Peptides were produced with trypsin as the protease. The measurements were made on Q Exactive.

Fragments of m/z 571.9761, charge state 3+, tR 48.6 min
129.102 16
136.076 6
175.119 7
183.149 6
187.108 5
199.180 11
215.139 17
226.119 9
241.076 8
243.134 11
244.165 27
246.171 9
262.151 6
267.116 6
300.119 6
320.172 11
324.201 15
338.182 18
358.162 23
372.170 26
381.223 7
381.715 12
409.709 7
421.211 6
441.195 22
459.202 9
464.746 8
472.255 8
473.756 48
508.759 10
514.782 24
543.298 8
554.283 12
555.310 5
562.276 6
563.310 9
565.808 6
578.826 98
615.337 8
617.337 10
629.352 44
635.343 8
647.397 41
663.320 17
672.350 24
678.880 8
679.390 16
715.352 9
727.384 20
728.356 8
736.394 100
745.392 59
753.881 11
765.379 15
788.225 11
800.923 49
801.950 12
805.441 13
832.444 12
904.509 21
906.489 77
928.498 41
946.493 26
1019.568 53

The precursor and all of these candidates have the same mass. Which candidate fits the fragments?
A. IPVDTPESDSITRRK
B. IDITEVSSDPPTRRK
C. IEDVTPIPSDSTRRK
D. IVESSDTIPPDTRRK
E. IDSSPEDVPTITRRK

IEDVTPIPSDSTRRK, labeled C. The b and y ion matches total 1 for A, 1 for B, 12 for C, 1 for D and 1 for E.

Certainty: 99%
Peak annotations:
y5	647.397
y5^2	324.201
y6^2	381.715
y8	946.493
y8^2	473.756
y10^2	578.826
y11^2	629.352
y12^2	678.880
y13^2	736.394
y14^2	800.923
b2	243.134
b3	358.162
y1-H2O	129.102
y6-NH3	745.392
y7-NH3	832.444
y8-H2O	928.498
y8-H2O^2	464.746
y13-H2O^2	727.384
a2	215.139
int PSD	300.119